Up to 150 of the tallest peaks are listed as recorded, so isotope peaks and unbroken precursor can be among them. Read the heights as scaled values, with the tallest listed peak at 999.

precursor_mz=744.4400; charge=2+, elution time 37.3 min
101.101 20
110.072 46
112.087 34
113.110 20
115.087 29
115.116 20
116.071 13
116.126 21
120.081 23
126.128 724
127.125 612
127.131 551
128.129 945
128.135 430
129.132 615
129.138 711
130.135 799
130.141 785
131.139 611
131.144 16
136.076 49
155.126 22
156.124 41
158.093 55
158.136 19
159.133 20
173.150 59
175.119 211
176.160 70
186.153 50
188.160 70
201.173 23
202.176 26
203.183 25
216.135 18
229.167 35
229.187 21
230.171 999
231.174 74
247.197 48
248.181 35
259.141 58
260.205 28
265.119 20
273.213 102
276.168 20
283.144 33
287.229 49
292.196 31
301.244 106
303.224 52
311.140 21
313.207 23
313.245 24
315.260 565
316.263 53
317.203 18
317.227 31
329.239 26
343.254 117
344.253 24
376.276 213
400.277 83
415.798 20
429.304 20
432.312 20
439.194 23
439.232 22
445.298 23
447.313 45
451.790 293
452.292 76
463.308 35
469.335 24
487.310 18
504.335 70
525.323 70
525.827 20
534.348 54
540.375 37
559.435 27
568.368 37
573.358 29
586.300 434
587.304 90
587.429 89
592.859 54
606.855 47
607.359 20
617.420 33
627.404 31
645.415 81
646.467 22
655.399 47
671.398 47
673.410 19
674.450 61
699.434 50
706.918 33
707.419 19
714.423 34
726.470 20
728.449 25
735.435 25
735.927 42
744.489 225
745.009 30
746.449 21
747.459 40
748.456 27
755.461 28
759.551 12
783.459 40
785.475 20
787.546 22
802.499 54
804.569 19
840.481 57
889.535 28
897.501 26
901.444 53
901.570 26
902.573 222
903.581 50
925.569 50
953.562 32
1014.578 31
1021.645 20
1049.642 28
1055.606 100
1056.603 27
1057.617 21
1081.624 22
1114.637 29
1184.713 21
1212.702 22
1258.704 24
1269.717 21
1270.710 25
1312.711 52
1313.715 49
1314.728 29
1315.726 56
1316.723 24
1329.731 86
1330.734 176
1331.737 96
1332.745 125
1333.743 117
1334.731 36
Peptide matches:
1) [+229.1629]-K[+229.1629]SLDFYTR, 99%
PTMs: a TMT 6/10/11-plex tag on the N-terminus and a TMT 6/10/11-plex tag on K1; Chemical formula: C63[13C]8H112N14[15N]2O18; Monoisotopic mass: 1486.8550 Da; Precursor error: +7.0 ppm; Cleavages seen: 6 of 7; Residues whose order the peaks leave open: S2-L3
Fragment ions:
ion	m/z
whole tag	230.171
reporter	128.129
reporter	130.135
reporter	130.141
reporter	126.128
reporter	129.138
reporter	129.132
reporter	127.125
reporter	131.139
reporter	127.131
y4	586.300
reporter	128.135
b4²⁺	451.790
b4	902.573
y1	175.119
y4 13C	587.304
b1	587.429
b4²⁺ 13C	452.292
whole tag 13C	231.174
b5²⁺	525.323
y2-NH3	259.141
y1-NH3	158.093
y7	901.444
b4 13C	903.581
Y immonium	136.076
b6²⁺	606.855
parent-NH3²⁺	735.927
R-NH3 immonium	112.087
b5	1049.642
a1	559.435
parent-H2O²⁺	735.435
F immonium	120.081
y3	439.232
a2	646.467
b6	1212.702
b3	787.546
a6	1184.713
b5²⁺ 13C	525.827
a5	1021.645
b6²⁺ 13C	607.359
y2	276.168
reporter	131.144
a3	759.551

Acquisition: Origin (species): Mus musculus. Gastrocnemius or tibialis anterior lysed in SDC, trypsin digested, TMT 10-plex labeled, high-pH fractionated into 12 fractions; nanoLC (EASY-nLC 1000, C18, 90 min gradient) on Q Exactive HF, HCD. Experimental condition: material: skeletal muscle. Digest: trypsin. MS used: Q Exactive HF.